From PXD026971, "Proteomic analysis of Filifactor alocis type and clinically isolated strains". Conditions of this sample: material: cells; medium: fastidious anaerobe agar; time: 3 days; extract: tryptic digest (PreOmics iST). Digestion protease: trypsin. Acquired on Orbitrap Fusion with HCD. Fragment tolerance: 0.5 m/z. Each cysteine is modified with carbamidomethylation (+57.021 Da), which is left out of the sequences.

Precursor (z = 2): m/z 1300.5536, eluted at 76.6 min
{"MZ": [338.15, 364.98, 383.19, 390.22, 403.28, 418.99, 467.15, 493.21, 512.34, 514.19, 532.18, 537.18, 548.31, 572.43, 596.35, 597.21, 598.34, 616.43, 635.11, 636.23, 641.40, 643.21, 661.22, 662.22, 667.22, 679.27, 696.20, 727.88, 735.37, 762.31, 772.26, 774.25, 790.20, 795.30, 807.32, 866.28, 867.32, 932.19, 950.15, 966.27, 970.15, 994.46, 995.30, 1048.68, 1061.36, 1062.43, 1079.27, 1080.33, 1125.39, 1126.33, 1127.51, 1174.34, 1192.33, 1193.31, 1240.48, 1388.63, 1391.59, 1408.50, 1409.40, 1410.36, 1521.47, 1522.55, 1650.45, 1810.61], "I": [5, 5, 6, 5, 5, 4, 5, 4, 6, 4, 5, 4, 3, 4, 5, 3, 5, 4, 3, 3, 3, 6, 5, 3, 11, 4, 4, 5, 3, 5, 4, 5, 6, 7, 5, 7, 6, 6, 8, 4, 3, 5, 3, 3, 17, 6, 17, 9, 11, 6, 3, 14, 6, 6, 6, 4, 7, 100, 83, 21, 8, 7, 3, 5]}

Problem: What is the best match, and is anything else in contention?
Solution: LGTEMEECEIPADMQAQAEEYR
Posterior probability: 99%

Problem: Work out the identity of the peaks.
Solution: 338.15 (y2), 383.19 (b4-H2O), 467.15 (y3), 514.19 (b5-H2O), 532.18 (b5), 643.21 (b6-H2O), 661.22 (b6), 667.22 (y5), 762.31 (a7), 772.26 (b7-H2O), 790.20 (b7), 795.30 (y6), 866.28 (y7), 932.19 (b8-H2O), 950.15 (b8), 994.46 (y8), 995.30 (y8+i), 1061.36 (b9-H2O), 1062.43 (b9-H2O+i), 1079.27 (b9), 1080.33 (b9+i), 1125.39 (y9), 1126.33 (y9+i), 1174.34 (b10-H2O), 1192.33 (b10), 1240.48 (y10), 1408.50 (y12), 1409.40 (y12+i), 1521.47 (y13), 1522.55 (y13+i), 1810.61 (y15)

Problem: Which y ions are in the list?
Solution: y2, y3, y5, y6, y7, y8, y9, y10, y12, y13 and y15.